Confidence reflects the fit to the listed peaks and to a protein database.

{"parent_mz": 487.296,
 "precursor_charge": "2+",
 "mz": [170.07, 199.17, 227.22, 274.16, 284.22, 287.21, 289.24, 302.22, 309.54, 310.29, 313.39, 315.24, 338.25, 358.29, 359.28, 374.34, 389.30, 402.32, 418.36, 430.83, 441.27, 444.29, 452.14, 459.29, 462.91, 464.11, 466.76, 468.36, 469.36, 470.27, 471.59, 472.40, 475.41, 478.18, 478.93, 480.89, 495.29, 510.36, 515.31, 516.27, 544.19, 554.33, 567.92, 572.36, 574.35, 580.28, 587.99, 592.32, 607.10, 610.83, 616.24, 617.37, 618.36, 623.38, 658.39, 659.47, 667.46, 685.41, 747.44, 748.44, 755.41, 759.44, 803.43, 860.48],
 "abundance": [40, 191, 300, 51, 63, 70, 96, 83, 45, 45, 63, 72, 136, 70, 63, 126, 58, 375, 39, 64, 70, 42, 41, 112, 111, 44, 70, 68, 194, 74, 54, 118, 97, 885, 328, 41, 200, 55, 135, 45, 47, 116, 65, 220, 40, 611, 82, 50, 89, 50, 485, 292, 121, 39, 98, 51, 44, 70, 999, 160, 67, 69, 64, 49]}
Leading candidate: ILMTILNR
Reliability: 99%
Theoretical neutral mass: 972.5790 Da
Explained intensity: 52%
Bonds covered: 6 of 7
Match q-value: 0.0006
Precursor neutral mass: 972.577 Da
Residues the ladder does not order: N7-R8
Peak labels:
199.17: a2
227.22: b2
289.24: y2
358.29: b3
374.34: y6++
402.32: y3
430.83: y7++
441.27: b4-H2O
459.29: b4
478.18: p-H2O++
515.31: y4
516.27: y4 iso1
554.33: b5-H2O
572.36: b5
616.24: y5
667.46: b6-H2O
685.41: b6
747.44: y6
748.44: y6 iso1
860.48: y7

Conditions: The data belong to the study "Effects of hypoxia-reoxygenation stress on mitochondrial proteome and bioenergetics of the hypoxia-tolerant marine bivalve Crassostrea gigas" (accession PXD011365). The sample under study is from Magallana gigas. The sample: material: gill mitochondria; extract: phosphoprotein-enriched mitochondrial proteins. The proteins were cleaved with trypsin. Fragment masses are of low resolution, good to about 0.5 m/z.